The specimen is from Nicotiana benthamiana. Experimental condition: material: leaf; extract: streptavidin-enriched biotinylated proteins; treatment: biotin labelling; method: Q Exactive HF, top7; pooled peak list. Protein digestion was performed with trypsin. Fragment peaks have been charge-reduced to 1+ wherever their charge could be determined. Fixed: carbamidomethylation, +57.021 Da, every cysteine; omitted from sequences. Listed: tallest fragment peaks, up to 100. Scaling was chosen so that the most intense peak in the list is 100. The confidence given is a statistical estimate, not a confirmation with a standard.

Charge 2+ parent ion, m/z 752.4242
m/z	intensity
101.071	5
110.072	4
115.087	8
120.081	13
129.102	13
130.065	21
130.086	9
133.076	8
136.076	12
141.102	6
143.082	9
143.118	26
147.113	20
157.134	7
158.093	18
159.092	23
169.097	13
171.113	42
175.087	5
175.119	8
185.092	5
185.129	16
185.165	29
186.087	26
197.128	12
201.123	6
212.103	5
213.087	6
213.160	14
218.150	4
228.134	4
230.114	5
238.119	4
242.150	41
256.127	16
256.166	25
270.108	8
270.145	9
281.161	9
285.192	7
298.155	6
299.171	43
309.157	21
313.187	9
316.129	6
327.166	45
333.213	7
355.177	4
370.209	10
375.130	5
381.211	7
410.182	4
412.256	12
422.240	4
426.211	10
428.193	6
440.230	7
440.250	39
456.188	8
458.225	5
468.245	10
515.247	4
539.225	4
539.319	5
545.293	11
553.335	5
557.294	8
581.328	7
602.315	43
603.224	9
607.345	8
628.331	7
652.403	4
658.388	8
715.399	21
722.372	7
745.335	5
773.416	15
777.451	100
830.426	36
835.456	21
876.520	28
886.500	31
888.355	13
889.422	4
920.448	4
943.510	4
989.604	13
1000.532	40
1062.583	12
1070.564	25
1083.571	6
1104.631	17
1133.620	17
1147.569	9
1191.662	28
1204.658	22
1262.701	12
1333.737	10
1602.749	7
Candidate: VAAASDLVPVLSSFK
How sure: near certain
Modifications: none
Chemical formula: C69H114N16O21
Calculated mass: 1502.8344 Da
Share of listed intensity explained: 30%
Protein match: Pectinesterase (LOC107782372, A0A1S3Z2T8)
Observed mass: 1502.834 Da
Fragment ions: 777.451 y7; 171.113 b2; 242.150 b3; 876.520 y8; 1191.662 y11; 143.118 a2; 147.113 y1; 1104.631 y10; 129.102 y1-H2O; 120.081 imm F; 989.604 y9; 1262.701 y12; 468.245 y4; 1333.737 y13; 313.187 b4; 130.086 y1-NH3; 581.328 y5; 628.331 b7; 285.192 a4; 381.211 y3; 230.114 int. AAS; 212.103 int. AAS-H2O; 515.247 b6